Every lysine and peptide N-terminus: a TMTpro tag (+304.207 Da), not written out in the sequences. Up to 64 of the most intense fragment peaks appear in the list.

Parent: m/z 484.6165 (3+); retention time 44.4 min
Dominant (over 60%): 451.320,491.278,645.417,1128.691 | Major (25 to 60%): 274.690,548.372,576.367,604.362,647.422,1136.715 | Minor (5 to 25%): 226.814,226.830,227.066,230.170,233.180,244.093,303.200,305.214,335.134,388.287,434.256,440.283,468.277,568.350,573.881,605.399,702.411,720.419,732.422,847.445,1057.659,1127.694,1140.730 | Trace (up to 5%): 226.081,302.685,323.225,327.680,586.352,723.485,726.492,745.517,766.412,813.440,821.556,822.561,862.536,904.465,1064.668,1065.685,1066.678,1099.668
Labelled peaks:
* 451.320 = y1 +K
* 548.372 = y2 +P
* 274.690 = y2²⁺
* 605.399 = y3 +G
* 303.200 = y3²⁺
* 720.419 = y4 +D
* 434.256 = b1 +E
* 491.278 = b2 +G
* 604.362 = b3 +L
* 732.422 = b4 +Q
* 847.445 = b5 +D
* 904.465 = b6 +G
* 702.411 = y4-H2O
* 586.352 = b3-H2O
* 576.367 = a3
* 244.093 = int QD
* 305.214 = whole tag
Leading candidate: EGLQDGPK (confidence 99%)
Calculated mass: 1450.8277 Da | Precursor mass error: -0.0 ppm | Bonds covered: 7 of 7 | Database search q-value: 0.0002 | Residues the ladder does not order: none

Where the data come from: The peptides result from digestion with trypsin. Spectra were acquired on Orbitrap Fusion Lumos.